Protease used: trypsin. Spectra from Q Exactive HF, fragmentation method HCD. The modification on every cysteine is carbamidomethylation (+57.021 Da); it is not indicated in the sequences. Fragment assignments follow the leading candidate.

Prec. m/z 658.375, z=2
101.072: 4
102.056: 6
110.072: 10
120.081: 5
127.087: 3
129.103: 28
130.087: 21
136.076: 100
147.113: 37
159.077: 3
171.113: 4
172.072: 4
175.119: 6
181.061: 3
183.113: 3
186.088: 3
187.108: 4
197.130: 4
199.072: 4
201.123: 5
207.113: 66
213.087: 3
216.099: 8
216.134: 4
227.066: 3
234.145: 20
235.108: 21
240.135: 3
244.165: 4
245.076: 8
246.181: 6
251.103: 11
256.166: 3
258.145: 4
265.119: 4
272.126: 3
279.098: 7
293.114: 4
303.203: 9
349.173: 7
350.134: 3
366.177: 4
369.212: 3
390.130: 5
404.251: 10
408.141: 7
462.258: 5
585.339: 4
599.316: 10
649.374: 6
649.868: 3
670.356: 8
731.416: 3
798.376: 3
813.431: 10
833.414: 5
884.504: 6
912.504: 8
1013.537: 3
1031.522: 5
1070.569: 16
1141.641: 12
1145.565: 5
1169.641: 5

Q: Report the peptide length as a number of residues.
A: 12 amino acid residues.

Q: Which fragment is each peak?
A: y1 at 147.11, y2 at 246.18, y3 at 303.20, y4 at 404.25, y7 at 731.42, b2 at 201.12, b5 at 585.34, b7 at 813.43, b8 at 912.50, b9 at 1013.54, b10 at 1070.57, b11 at 1169.64, y1-18 at 129.10, y1-17 at 130.09, b2-18 at 183.11, a8 at 884.50, a11 at 1141.64, parent-18^2 at 649.37, parent-17^2 at 649.87, internal VTG-18 at 240.14, internal VTG at 258.15, immonium E at 102.06

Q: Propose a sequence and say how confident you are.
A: LSVREPMVTGVK
Reliability: 99%
Runners-up: nothing close
Likely also present: AYEDYANGGPTYAHLDSK (3+), giving y2 at 234.15, b2 at 235.11, y3 at 349.17, y4 at 462.26, y5 at 599.32, y6 at 670.36, y7 at 833.41, y9 at 1031.52, y11 at 1145.57